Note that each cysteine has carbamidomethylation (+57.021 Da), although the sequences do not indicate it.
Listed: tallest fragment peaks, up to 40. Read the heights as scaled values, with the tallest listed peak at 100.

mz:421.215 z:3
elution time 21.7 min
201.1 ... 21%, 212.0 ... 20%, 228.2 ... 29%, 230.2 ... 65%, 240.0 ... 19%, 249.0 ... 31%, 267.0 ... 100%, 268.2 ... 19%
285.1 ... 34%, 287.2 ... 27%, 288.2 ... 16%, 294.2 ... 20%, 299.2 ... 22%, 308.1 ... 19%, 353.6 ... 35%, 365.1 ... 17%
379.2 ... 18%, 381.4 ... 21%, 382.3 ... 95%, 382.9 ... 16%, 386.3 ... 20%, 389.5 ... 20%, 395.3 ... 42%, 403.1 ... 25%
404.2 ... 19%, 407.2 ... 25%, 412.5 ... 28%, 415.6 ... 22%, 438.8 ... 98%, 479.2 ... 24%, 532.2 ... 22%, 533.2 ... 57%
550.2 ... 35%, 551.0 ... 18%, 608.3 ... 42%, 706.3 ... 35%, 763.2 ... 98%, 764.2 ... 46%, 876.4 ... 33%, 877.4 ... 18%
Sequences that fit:
#1 TQGVLGGVQHEH (99%)
Modifications: none
Formula: C53H84N18O18
Calculated monoisotopic mass: 1260.6211 Da
Share of listed intensity explained: 50%
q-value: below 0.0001
Protein: Bacitracin export ATP-binding protein BceA (bceA, O34697)
Location: 242-253
Measured neutral mass: 1260.623 Da
Fragment annotation:
y8²⁺	438.8
y7	763.2
y7²⁺	382.3
b2	230.2
y7 iso1	764.2
y6²⁺	353.6
y4	550.2
y6	706.3
y2	285.1
y8	876.4
b3	287.2
y4-H2O	532.2
b4	386.3
b2-H2O or y3²⁺	212.0
y8 iso1	877.4

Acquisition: Source organism: Bacillus subtilis subsp. subtilis NCIB 3610 = ATCC 6051 = DSM 10. Conditions of this sample: strain: NCIB 3610; material: pellicle biofilm cells; time: 32 h. The protein sample was treated with trypsin for digestion. The experiment used HCD for fragmentation. Fragment masses are of low resolution, good to about 0.5 m/z.